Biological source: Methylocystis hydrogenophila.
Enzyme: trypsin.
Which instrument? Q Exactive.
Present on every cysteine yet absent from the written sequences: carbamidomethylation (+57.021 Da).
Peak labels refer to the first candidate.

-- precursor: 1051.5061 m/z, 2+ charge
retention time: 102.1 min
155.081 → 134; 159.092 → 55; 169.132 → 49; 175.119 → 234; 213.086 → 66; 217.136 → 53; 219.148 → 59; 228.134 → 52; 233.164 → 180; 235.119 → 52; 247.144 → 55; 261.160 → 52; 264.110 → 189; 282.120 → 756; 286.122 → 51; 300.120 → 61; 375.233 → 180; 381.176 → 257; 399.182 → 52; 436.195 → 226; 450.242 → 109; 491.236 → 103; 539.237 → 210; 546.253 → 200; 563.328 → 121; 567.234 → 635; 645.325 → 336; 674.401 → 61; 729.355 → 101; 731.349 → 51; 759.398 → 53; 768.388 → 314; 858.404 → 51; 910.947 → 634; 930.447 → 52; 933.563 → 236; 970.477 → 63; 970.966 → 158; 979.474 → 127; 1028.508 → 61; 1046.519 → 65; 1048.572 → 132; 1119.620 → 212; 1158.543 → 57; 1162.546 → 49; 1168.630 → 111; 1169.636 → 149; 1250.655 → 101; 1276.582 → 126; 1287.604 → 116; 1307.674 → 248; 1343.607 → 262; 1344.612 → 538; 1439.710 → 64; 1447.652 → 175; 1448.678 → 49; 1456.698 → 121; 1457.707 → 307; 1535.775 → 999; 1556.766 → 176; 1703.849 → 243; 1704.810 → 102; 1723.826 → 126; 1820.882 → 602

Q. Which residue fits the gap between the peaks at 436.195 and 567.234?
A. The observed gap, 131.039, agrees with the residue mass of methionine (M), 131.040.

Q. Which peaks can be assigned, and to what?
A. 175.12 y1 +R, 450.24 y3 +FQ, 563.33 y4 +L, 933.56 y8, 1048.57 y9 +D, 1119.62 y10 +A, 1250.66 y11 +M, 1307.67 y12 +G, 1535.78 y14 +PM, 768.39 y14^2, 1723.83 y16 +GM, 1820.88 y17 +P, 910.95 y17^2, 979.47 y18^2 +H, 282.12 b3 +SGH, 436.20 b5 +PG, 567.23 b6 +M, 970.48 y18-H2O^2, 970.97 y18-NH3^2, 264.11 b3-H2O, 539.24 a6, 155.08 int. PG, 233.16 int. LF-CO, 235.12 int. HP, 261.16 int. LF, 286.12 int. PGM

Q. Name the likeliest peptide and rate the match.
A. SGHPGMPMGMADVATVLFQR - secure

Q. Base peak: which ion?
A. m/z 1535.775 = y14; the last 14 residues (PMGMADVATVLFQR), charge 1+.

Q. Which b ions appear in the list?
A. b3, b5 and b6.